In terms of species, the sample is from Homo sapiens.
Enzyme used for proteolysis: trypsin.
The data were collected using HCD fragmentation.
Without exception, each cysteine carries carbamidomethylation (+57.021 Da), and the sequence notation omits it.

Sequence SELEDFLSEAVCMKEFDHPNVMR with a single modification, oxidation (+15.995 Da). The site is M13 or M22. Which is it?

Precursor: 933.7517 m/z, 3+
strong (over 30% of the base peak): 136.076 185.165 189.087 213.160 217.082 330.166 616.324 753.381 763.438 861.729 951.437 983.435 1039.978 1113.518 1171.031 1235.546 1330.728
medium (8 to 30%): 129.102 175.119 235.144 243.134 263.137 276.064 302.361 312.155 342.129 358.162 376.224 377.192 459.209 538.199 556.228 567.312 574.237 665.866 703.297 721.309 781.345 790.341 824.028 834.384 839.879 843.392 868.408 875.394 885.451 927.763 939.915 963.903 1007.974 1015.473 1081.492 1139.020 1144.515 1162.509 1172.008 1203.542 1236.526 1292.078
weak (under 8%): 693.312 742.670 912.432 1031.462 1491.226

y5 at 616.324, y6 at 753.381 and y7 at 868.408 can be matched with the modification on M13, but not with it on M22. Modification site M13, peptide SELEDFLSEAVCM[Oxidation]KEFDHPNVMR.

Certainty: 0.99
Identified fragments:
175.119: y1
189.087: a2
217.082: b2
243.134: int. EL
312.155: b3-H2O
330.166: b3
358.162: int. LED
377.192: y6^2
459.209: b4
556.228: b5-H2O
574.237: b5
616.324: y5
693.312: a6
703.297: b6-H2O
721.309: b6
753.381: y6
781.345: y12-H2O^2
790.341: y12^2
824.028: y20^3
834.384: b7
839.879: y13^2
843.392: y14-CH4SO^2
861.729: y21^3
868.408: y7
875.394: y14^2
927.763: parent-H2O^3
939.915: y15^2
951.437: y16-CH4SO^2
983.435: y16^2
1007.974: y17-CH4SO^2
1015.473: y8
1031.462: y17-NH3^2
1039.978: y17^2
1113.518: y18^2
1139.020: y19-CH4SO^2
1144.515: y9
1162.509: y19-NH3^2
1171.031: y19^2
1203.542: y20-CH4SO^2
1235.546: y20^2
1292.078: y21^2